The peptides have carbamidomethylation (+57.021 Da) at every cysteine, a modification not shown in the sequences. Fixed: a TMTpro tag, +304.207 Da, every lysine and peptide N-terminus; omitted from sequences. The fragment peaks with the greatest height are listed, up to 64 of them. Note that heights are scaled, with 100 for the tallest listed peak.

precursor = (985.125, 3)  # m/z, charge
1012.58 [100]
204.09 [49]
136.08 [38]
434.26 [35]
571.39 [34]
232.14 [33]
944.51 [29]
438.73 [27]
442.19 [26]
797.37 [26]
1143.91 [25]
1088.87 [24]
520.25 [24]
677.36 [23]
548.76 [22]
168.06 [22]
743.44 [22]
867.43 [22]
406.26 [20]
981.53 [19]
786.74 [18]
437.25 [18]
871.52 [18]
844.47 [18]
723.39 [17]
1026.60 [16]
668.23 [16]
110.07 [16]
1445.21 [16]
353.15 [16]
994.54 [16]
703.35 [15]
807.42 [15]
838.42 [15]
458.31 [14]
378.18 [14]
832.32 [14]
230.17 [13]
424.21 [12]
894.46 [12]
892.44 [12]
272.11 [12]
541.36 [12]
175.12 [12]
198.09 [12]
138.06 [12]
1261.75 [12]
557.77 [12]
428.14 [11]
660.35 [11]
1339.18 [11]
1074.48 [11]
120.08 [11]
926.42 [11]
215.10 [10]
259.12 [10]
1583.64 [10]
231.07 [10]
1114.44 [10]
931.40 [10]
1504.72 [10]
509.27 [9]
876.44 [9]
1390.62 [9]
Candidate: EPEFSYGCAEGSCYPATGDLLIGR
Certainty: highly likely
Share of listed intensity explained: 34%; Bond coverage: 10 of 23; From protein: Laminin subunit beta-1 (LAMB1, P07942); Location: 23-46; Taxon: Homo sapiens
Peak identities:
1012.58 [100] <y10>
204.09 [49] <none>
136.08 [38] <imm(Y)>
434.26 [35] <b1>
571.39 [34] <y5>
232.14 [33] <y2>
944.51 [29] <none>
438.73 [27] <none>
442.19 [26] <int. PATGD>
797.37 [26] <none>
1143.91 [25] <none>
1088.87 [24] <none>
520.25 [24] <none>
677.36 [23] <none>
548.76 [22] <none>
168.06 [22] <none>
743.44 [22] <y7>
867.43 [22] <none>
406.26 [20] <a1>
981.53 [19] <none>
786.74 [18] <none>
437.25 [18] <none>
871.52 [18] <none>
844.47 [18] <none>
723.39 [17] <none>
1026.60 [16] <none>
668.23 [16] <none>
110.07 [16] <none>
1445.21 [16] <none>
353.15 [16] <none>
994.54 [16] <none>
703.35 [15] <y13-NH3++>
807.42 [15] <b4>
838.42 [15] <none>
458.31 [14] <y4>
378.18 [14] <none>
832.32 [14] <none>
230.17 [13] <none>
424.21 [12] <none>
894.46 [12] <b5>
892.44 [12] <none>
272.11 [12] <none>
541.36 [12] <none>
175.12 [12] <y1>
198.09 [12] <none>
138.06 [12] <none>
1261.75 [12] <none>
557.77 [12] <none>
428.14 [11] <none>
660.35 [11] <b3>
1339.18 [11] <none>
1074.48 [11] <none>
120.08 [11] <imm(F)>
926.42 [11] <none>
215.10 [10] <none>
259.12 [10] <none>
1583.64 [10] <none>
231.07 [10] <none>
1114.44 [10] <none>
931.40 [10] <none>
1504.72 [10] <none>
509.27 [9] <none>
876.44 [9] <b5-H2O>
1390.62 [9] <none>

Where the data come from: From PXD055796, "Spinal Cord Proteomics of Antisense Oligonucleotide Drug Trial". Source species: Homo sapiens. Peptides were produced with trypsin as the protease. Data were collected with HCD fragmentation on Orbitrap Astral.